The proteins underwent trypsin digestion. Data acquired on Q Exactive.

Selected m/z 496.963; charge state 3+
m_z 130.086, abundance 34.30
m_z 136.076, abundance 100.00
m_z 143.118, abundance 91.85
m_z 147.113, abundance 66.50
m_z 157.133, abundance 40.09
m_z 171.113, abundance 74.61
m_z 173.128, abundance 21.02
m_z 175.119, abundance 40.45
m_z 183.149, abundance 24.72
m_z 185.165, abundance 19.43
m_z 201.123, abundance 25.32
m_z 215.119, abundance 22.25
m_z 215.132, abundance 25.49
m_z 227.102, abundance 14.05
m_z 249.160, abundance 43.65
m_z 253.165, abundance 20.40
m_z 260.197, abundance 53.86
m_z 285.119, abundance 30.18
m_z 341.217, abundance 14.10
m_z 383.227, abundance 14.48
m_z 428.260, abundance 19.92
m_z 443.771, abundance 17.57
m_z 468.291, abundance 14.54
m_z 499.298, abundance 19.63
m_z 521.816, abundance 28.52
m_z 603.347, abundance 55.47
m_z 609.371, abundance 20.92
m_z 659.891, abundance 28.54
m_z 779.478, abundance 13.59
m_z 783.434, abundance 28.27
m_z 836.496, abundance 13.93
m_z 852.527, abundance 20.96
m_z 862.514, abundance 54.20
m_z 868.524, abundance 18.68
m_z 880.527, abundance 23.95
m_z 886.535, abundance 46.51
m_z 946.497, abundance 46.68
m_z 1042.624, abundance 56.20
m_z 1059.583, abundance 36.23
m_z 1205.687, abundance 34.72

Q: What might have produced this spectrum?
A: VALYGVDRLIELK
Estimated confidence: near certain

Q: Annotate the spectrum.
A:
* 130.086 = y1-NH3
* 136.076 = imm(Y)
* 143.118 = a2
* 147.113 = y1
* 171.113 = b2
* 260.197 = y2
* 443.771 = y7^2+
* 521.816 = y9^2+
* 603.347 = b6
* 659.891 = y11^2+
* 868.524 = y7-H2O
* 886.535 = y7
* 1042.624 = y9
* 1205.687 = y10

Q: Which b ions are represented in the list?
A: b2 and b6.